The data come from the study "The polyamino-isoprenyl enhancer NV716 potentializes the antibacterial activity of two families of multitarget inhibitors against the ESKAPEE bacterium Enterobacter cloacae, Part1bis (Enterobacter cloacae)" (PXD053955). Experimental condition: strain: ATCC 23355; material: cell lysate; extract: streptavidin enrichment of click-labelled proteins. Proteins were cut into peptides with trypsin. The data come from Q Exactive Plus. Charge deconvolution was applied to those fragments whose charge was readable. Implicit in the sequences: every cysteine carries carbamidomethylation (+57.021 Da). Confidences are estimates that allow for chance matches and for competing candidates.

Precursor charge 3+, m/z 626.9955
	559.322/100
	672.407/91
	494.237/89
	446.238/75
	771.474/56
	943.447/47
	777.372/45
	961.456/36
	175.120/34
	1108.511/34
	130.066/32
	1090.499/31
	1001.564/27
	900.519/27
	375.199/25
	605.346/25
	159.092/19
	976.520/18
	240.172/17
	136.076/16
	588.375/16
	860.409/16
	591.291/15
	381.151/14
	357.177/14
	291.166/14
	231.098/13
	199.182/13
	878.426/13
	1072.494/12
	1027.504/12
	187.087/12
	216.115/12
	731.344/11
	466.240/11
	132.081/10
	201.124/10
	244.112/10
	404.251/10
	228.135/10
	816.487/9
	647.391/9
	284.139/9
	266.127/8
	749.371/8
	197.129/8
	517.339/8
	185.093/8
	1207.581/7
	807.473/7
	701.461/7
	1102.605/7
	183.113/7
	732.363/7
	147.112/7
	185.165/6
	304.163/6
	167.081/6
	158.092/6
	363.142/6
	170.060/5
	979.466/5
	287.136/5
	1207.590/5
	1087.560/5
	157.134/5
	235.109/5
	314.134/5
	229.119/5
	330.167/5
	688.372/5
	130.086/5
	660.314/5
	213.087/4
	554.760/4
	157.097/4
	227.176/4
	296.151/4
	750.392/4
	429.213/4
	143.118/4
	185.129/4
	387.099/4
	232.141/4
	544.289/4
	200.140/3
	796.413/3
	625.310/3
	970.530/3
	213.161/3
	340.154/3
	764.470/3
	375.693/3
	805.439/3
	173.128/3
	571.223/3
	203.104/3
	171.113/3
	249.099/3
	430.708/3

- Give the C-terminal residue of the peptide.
  The residue is arginine (R).

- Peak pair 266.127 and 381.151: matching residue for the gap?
  With a residue mass of 115.027, aspartate (D) matches the gap of 115.024.

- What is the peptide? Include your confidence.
  HQDIPWTTEVLLAAER
Confidence: 0.99

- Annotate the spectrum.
  175.12 y1; 304.16 y2; 375.20 y3; 446.24 y4; 559.32 y5; 672.41 y6; 771.47 y7; 900.52 y8; 1001.56 y9; 1102.61 y10; 266.13 b2; 381.15 b3; 494.24 b4; 591.29 b5; 296.15 b5^2; 777.37 b6; 878.43 b7; 979.47 b8; 1108.51 b9; 554.76 b9^2; 1207.58 b10; 158.09 y1-NH3; 287.14 y2-NH3; 429.21 y4-NH3; 249.10 b2-NH3; 363.14 b3-H2O; 860.41 b7-H2O; 430.71 b7-H2O^2; 961.46 b8-H2O; 1090.50 b9-H2O; 466.24 a4; 749.37 a6; 157.13 internal LA-CO; 185.09 internal TT-H2O; 185.13 internal LA; 185.17 internal VL-CO; 199.18 internal LL-CO; 201.12 internal DI-CO; 203.10 internal TT; 213.09 internal TE-H2O; 213.16 internal VL; 227.18 internal LL; 229.12 internal DI; 231.10 internal TE; 284.14 internal PW; 330.17 internal TEV; 357.18 internal QDI; 159.09 imm W

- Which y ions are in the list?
  y1, y2, y3, y4, y5, y6, y7, y8, y9 and y10.

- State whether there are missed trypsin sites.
  Count: 0.

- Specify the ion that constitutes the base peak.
  The m/z 559.322 peak is y5, meaning the last 5 residues (LAAER), charge 1+.